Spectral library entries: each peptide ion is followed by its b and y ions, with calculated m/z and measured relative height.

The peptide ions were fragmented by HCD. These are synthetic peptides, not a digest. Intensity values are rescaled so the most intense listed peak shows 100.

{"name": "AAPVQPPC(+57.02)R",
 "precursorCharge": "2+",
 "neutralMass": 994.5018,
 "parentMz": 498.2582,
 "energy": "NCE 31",
 "ms2": [[143.081, 4, "b2+"], [175.119, 3, "y1+"], [240.134, 5, "b3+"], [265.131, 2, "y4++"], [329.160, 1, "y5++"], [335.150, 1, "y2+"], [339.203, 2, "b4+"], [378.695, 1, "y6++"], [427.221, 30, "y7++"], [432.202, 7, "y3+"], [462.740, 2, "y8++"], [467.261, 2, "b5+"], [529.255, 100, "y4+"], [657.314, 47, "y5+"], [756.382, 14, "y6+"], [853.435, 19, "y7+"]]}

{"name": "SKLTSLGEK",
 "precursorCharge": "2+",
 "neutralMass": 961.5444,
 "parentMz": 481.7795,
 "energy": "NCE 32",
 "ms2": [[147.113, 27, "y1+"], [216.134, 40, "b2+"], [276.155, 12, "y2+"], [329.218, 18, "b3+"], [333.177, 27, "y3+"], [430.266, 3, "b4+"], [438.263, 15, "y8++"], [446.261, 16, "y4+"], [533.293, 26, "y5+"], [634.341, 65, "y6+"], [747.425, 100, "y7+"], [816.446, 4, "b8+"]]}

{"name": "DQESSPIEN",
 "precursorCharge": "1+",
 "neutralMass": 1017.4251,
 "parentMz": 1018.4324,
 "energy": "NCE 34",
 "ms2": [[133.061, 10, "y1+"], [244.093, 99, "b2+"], [262.103, 29, "y2+"], [373.135, 31, "b3+"], [375.187, 7, "y3+"], [460.167, 6, "b4+"], [472.240, 100, "y4+"], [547.199, 3, "b5+"], [559.272, 11, "y5+"], [644.252, 2, "b6+"], [646.304, 1, "y6+"], [757.336, 2, "b7+"], [775.347, 1, "y7+"], [886.379, 1, "b8+"]]}

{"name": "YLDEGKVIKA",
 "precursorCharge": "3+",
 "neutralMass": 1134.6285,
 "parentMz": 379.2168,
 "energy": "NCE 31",
 "ms2": [[218.150, 100, "y2+"], [277.155, 14, "b2+"], [308.213, 13, "y6++"], [331.234, 41, "y3+"], [372.734, 21, "y7++"], [392.182, 10, "b3+"], [430.248, 29, "y8++"], [430.302, 28, "y4+"], [486.790, 14, "y9++"], [558.397, 9, "y5+"], [615.419, 51, "y6+"], [744.461, 33, "y7+"], [859.488, 56, "y8+"]]}

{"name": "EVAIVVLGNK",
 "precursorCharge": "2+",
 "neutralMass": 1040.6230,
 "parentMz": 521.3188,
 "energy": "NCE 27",
 "ms2": [[147.113, 2, "y1+"], [229.118, 22, "b2+"], [261.156, 14, "y2+"], [265.668, 1, "y5++"], [300.155, 18, "b3+"], [315.203, 2, "y6++"], [318.177, 18, "y3+"], [371.745, 4, "y7++"], [407.263, 1, "y8++"], [413.239, 6, "b4+"], [431.261, 24, "y4+"], [456.797, 1, "y9++"], [512.308, 3, "b5+"], [530.330, 46, "y5+"], [611.376, 2, "b6+"], [629.398, 100, "y6+"], [724.460, 1, "b7+"], [742.482, 21, "y7+"], [813.519, 53, "y8+"], [912.588, 1, "y9+"]]}

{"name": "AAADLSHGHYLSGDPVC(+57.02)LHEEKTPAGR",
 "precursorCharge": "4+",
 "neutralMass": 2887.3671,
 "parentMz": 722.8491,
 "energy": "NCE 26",
 "ms2": [[143.081, 8, "b2+"], [175.119, 1, "y1+"], [214.119, 2, "b3+"], [329.146, 4, "b4+"], [400.230, 4, "y4+"], [430.704, 5, "b9++"], [442.230, 1, "b5+"], [498.232, 5, "b15+++"], [498.589, 4, "y13+++"], [501.278, 2, "y5+"], [512.236, 13, "b10++"], [531.255, 1, "b16+++"], [568.778, 7, "b11++"], [584.949, 1, "y16+++"], [612.294, 4, "b12++"], [629.373, 1, "y6+"], [640.805, 2, "b13++"], [649.320, 3, "y11++"], [666.321, 2, "b7+"], [698.318, 10, "b14++"], [710.994, 1, "b20+++"], [722.685, 3, "y19+++"], [723.342, 100, "b8+"], [741.692, 2, "y20+++"], [747.380, 27, "y13++"], [758.416, 4, "y7+"], [787.378, 5, "y21+++"], [804.894, 2, "y14++"], [816.389, 6, "y22+++"], [833.404, 8, "y15++"], [854.084, 7, "y23+++"], [860.401, 6, "b9+"], [876.394, 1, "b17++"], [876.920, 23, "y16++"], [886.419, 1, "b25+++"], [887.458, 4, "y8+"], [892.426, 15, "y24+++"], [916.105, 20, "y25+++"], [933.462, 8, "y17++"], [939.784, 2, "y26+++"], [1014.994, 3, "y18++"], [1023.464, 2, "b10+"], [1024.517, 3, "y9+"], [1112.034, 1, "y20++"], [1137.601, 1, "y10+"], [1297.632, 1, "y11+"], [1395.629, 1, "b14+"]]}

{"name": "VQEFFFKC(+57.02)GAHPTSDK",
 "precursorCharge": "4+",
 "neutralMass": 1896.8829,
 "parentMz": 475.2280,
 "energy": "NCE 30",
 "ms2": [[147.113, 43, "y1+"], [228.134, 35, "b2+"], [262.140, 5, "y2+"], [274.140, 39, "y5++"], [342.669, 16, "y6++"], [349.172, 14, "y3+"], [357.177, 7, "b3+"], [367.510, 4, "y10+++"], [378.188, 3, "y7++"], [406.698, 9, "y8++"], [416.533, 9, "y11+++"], [450.219, 17, "y4+"], [465.556, 18, "y12+++"], [486.714, 31, "y9++"], [514.578, 29, "y13+++"], [547.272, 100, "y5+"], [550.761, 43, "y10++"], [557.593, 40, "y14+++"], [600.279, 18, "y15+++"], [624.296, 57, "y11++"], [684.331, 13, "y6+"], [697.830, 46, "y12++"], [755.368, 5, "y7+"], [771.364, 29, "y13++"], [812.390, 11, "y8+"], [835.885, 5, "y14++"], [972.420, 24, "y9+"]]}

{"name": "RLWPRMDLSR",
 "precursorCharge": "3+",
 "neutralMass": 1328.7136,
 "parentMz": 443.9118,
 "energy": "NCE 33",
 "ms2": [[175.119, 50, "y1+"], [228.640, 4, "b3++"], [262.151, 9, "y2+"], [270.192, 15, "b2+"], [355.216, 14, "b5++"], [375.235, 57, "y3+"], [420.737, 3, "b6++"], [437.732, 16, "y7++"], [456.272, 42, "b3+"], [478.250, 100, "b7++"], [490.262, 30, "y4+"], [530.771, 28, "y8++"], [534.792, 10, "b8++"], [553.325, 4, "b4+"], [578.308, 19, "b9++"], [587.313, 61, "y9++"], [621.302, 35, "y5+"]]}

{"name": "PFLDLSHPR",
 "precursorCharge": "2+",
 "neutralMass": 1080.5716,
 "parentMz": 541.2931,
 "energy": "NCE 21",
 "ms2": [[175.119, 8, "y1+"], [245.128, 73, "b2+"], [272.172, 53, "y2+"], [358.213, 15, "b3+"], [409.231, 16, "y3+"], [473.239, 16, "b4+"], [492.767, 14, "y8++"], [496.263, 36, "y4+"], [586.324, 36, "b5+"], [609.347, 16, "y5+"], [724.374, 50, "y6+"], [810.414, 49, "b7+"], [837.458, 100, "y7+"], [984.526, 15, "y8+"]]}

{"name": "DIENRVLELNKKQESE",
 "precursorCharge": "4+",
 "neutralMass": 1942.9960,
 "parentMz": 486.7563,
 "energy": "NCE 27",
 "ms2": [[148.060, 7, "y1+"], [229.118, 6, "b2+"], [235.092, 2, "y2+"], [314.656, 1, "b5++"], [358.161, 1, "b3+"], [374.695, 1, "y6++"], [431.717, 1, "y7++"], [488.259, 3, "y8++"], [491.607, 1, "y12+++"], [529.621, 11, "y13+++"], [552.780, 4, "y9++"], [572.636, 100, "y14+++"], [599.655, 1, "b15+++"], [609.322, 4, "y10++"], [610.330, 4, "y15+++"], [620.289, 1, "y5+"], [658.856, 1, "y11++"], [727.373, 1, "b6+"], [748.384, 1, "y6+"], [793.928, 1, "y13++"], [855.463, 1, "b14++"], [862.427, 1, "y7+"]]}